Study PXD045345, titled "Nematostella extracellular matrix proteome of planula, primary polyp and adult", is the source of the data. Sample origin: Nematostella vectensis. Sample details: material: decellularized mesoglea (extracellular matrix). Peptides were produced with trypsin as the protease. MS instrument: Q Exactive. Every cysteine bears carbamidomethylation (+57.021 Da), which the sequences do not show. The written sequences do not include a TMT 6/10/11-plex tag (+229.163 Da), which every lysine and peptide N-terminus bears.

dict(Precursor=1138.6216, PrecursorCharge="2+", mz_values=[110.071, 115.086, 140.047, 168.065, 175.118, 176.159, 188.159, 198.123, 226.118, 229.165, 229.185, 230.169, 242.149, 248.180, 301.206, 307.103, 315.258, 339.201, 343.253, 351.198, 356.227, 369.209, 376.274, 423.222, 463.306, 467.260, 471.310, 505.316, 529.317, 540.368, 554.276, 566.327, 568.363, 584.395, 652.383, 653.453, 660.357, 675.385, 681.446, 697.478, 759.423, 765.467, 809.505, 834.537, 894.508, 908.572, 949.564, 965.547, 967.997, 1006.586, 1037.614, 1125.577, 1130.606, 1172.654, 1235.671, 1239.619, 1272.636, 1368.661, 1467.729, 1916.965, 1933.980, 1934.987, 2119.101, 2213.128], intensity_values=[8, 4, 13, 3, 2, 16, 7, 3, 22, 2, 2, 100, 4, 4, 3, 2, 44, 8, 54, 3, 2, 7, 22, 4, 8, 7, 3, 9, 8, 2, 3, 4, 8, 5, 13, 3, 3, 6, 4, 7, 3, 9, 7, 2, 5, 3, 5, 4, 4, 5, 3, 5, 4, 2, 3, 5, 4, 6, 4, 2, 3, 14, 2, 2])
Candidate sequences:
1. IPQLQVENCAELFEK, 99%
PTMs: only the fixed ones | Calculated mass: 2275.2288 Da | Mass error: -0.1 ppm | Matched intensity: 62% | Backbone bonds with an ion: 13 of 14 | Neutral mass: 2275.229 Da
Peak labels: whole tag (230.169), a1 (315.258), PQL internal (339.201), b1 (343.253), y1 (376.274), PQLQ internal (467.260), y2 (505.316), a3 (540.368), PQLQV internal (566.327), b3 (568.363), y3 (652.383), a4 (653.453), b4 (681.446), y4 (765.467), b5 (809.505), y5 (894.508), b6 (908.572), y6 (965.547), b7 (1037.614), y7 (1125.577), y8 (1239.619), y9 (1368.661), y10 (1467.729), y14-NH3 (1916.965), y14 (1933.980)